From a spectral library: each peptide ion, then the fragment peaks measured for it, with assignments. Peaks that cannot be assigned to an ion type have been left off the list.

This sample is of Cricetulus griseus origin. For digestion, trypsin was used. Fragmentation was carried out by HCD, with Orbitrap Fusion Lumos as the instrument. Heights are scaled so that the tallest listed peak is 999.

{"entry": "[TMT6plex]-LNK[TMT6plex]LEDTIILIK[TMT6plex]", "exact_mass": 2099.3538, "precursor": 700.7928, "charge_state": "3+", "masses": [230.1706,315.2600,343.2551,376.2769,407.7818,457.2977,464.3238,489.3611,528.8458,529.3471,586.3591,586.8604,602.4447,627.8766,636.8828,693.4252,715.5289,749.9677,828.6132,929.6607,930.6640,1171.7091,1172.7113], "heights": [999,104,127,775,86,61,64,494,130,134,729,955,474,61,410,290,331,156,74,132,153,68,93], "assignment": ["tag ion","a1+","b1+","y1+","b3++","b2+","b4++","y2+","b5++","b5++ isotope","b6++","b6++ isotope","y3+","b7-H2O++","b7++","b8++","y4+","b9++","y5+","y6+","y6+ isotope","b6+","b6+ isotope"]}
Probability: 99%

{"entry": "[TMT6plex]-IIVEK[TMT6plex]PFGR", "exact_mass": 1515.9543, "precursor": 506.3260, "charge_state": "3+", "masses": [158.0925,175.1191,215.1141,217.1338,230.1705,232.1407,245.1287,315.2598,343.2550,362.1836,417.2635,428.3436,456.3384,459.2351,476.2621,481.7853,487.3087,521.3581,531.3196,555.4074,586.3767,587.8618,643.4185,684.4498,699.4610,816.4944,833.5204,945.5402,962.5626,1044.6050,1061.6310,1157.6917,1174.7146], "heights": [85,247,53,110,999,44,61,229,358,48,250,46,312,135,273,53,79,597,146,185,52,422,80,215,86,51,86,58,130,49,192,46,143], "assignment": ["y1-NH3+","y1+","y2-NH3+","internal-PF-CO","tag ion","y2+","internal-PF","a1+","b1+","y3-NH3+","y5++","a2+","b2+","y4-NH3+","y4+","y6++","internal-EK[TMT6plex]","b5++","y7++","b3+","internal-VEK[TMT6plex]","y8++","b7++","b4+","internal-IVEK[TMT6plex]","y5-NH3+","y5+","y6-NH3+","y6+","y7-NH3+","y7+","y8-NH3+","y8+"]}
Probability: 99%